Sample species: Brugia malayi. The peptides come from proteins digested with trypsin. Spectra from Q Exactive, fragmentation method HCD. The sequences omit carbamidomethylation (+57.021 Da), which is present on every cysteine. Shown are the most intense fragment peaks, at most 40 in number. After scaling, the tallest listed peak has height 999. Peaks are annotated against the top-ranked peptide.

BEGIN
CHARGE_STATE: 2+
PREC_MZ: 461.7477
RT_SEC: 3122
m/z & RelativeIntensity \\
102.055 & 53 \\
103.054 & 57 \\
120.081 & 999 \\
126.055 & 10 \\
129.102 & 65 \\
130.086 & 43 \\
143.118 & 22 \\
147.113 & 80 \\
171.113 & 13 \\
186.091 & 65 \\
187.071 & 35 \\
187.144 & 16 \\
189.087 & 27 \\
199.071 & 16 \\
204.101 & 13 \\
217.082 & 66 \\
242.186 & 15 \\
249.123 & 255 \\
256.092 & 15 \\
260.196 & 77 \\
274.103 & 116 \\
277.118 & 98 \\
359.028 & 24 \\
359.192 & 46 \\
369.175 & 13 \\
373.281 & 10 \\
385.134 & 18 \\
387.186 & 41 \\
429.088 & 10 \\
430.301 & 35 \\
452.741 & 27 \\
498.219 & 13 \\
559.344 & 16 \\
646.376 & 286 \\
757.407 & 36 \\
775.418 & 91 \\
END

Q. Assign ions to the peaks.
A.
| m/z | ion |
|---|---|
| 147.113 | y1 |
| 260.196 | y2 |
| 373.281 | y3 |
| 430.301 | y4 |
| 559.344 | y5 |
| 646.376 | y6 |
| 775.418 | y7 |
| 277.118 | b2 |
| 129.102 | y1-H2O |
| 130.086 | y1-NH3 |
| 242.186 | y2-H2O |
| 757.407 | y7-H2O |
| 249.123 | a2 |
| 452.741 | precursor-H2O++ |
| 143.118 | GL-CO internal |
| 171.113 | GL internal |
| 187.071 | EG internal |
| 189.087 | ES-CO internal |
| 199.071 | ES-H2O internal |
| 217.082 | ES internal |
| 256.092 | SEG-H2O internal |
| 274.103 | SEG internal |
| 387.186 | SEGL internal |
| 102.055 | Imm-E |
| 120.081 | Imm-F |

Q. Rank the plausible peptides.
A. FESEGLLK
P(correct): 0.99
Lower-ranked matches: nothing close

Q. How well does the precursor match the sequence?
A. The m/z should be 461.7477 in theory, so the error is +0.1 ppm.

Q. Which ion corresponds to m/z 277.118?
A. What appears at m/z 277.118 is b2, namely the first 2 residues (FE), charge 1+.

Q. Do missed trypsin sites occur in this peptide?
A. Missed sites: 0.

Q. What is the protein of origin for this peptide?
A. Myosin heavy chain (Q04009), residues 1382 to 1389 (shared; other genes: 2).